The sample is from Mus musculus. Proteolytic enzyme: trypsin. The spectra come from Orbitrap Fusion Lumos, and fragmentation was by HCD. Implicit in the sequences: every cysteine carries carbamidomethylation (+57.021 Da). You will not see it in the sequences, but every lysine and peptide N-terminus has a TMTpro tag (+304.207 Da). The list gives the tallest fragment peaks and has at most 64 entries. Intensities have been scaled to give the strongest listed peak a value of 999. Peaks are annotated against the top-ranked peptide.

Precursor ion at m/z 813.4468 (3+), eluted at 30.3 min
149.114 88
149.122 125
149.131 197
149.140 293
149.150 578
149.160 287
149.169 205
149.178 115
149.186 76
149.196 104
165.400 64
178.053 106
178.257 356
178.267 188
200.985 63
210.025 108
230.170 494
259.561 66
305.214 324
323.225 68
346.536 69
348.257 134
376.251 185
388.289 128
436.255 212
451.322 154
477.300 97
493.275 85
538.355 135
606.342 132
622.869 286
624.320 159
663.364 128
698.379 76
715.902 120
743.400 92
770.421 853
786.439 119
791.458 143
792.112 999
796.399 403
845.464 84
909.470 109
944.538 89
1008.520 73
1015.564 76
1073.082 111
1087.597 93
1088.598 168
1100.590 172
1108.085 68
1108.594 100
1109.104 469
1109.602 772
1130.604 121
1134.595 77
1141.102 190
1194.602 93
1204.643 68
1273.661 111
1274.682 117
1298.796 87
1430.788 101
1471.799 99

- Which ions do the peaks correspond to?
  m/z 451.322: y1+
m/z 538.355: y2+
m/z 698.379: y3+
m/z 622.869: y5++
m/z 1430.788: y7+
m/z 715.902: y7++
m/z 376.251: b1+
m/z 477.300: b2+
m/z 606.342: b3+
m/z 663.364: b4+
m/z 909.470: b6+
m/z 1194.602: b9+
m/z 845.464: b6-CH4SO+
m/z 944.538: b7-CH4SO+
m/z 1130.604: b9-CH4SO+
m/z 348.257: a1+
m/z 792.112: precursor-CH4SO+++
m/z 305.214: intact tag

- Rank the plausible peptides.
  ATEGM[Oxidation]VVADKNCSK - 0.99